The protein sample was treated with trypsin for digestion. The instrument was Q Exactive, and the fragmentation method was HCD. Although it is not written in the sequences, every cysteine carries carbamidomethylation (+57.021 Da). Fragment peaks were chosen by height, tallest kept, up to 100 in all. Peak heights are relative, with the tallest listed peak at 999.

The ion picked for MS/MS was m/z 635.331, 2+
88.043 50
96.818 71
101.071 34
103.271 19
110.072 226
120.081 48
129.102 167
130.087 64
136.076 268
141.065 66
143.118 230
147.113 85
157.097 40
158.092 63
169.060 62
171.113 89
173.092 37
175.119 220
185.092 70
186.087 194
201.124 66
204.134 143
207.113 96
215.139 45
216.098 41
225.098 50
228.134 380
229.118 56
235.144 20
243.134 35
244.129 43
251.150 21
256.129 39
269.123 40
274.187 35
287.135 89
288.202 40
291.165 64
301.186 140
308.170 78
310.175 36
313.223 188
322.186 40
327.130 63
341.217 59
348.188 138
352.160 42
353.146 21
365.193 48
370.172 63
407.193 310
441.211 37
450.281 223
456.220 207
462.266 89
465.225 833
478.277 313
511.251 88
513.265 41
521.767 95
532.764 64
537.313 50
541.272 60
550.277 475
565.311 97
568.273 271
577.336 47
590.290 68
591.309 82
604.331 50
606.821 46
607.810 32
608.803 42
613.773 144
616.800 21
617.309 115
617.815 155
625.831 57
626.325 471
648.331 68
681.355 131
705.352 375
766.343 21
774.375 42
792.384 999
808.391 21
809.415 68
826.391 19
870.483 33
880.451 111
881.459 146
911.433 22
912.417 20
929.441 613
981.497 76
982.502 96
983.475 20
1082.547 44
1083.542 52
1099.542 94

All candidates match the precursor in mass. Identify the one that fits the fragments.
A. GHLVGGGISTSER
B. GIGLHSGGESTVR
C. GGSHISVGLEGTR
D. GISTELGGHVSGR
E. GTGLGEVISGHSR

Answer: B

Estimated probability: 0.99
Fragment matches: 175.12 = y1 +R, 274.19 = y2 +V, 462.27 = y4 +ST, 591.31 = y5 +E, 648.33 = y6 +G, 705.35 = y7 +G, 792.38 = y8 +S, 929.44 = y9 +H, 465.23 = y9^2, 521.77 = y10^2 +L, 1099.54 = y11 +G, 550.28 = y11^2, 606.82 = y12^2 +I, 171.11 = b2 +GI, 228.13 = b3 +G, 341.22 = b4 +L, 478.28 = b5 +H, 565.31 = b6 +S, 808.39 = b9 +GGE, 158.09 = y1-NH3, 774.38 = y8-H2O, 911.43 = y9-H2O, 912.42 = y9-NH3, 456.22 = y9-H2O^2, 541.27 = y11-H2O^2, 143.12 = a2, 313.22 = a4, 450.28 = a5, 537.31 = a6, 626.33 = p-H2O^2, 201.12 = int(TV), 225.10 = int(HS), 251.15 = int(LH), 308.17 = int(GLH), 110.07 = imm. H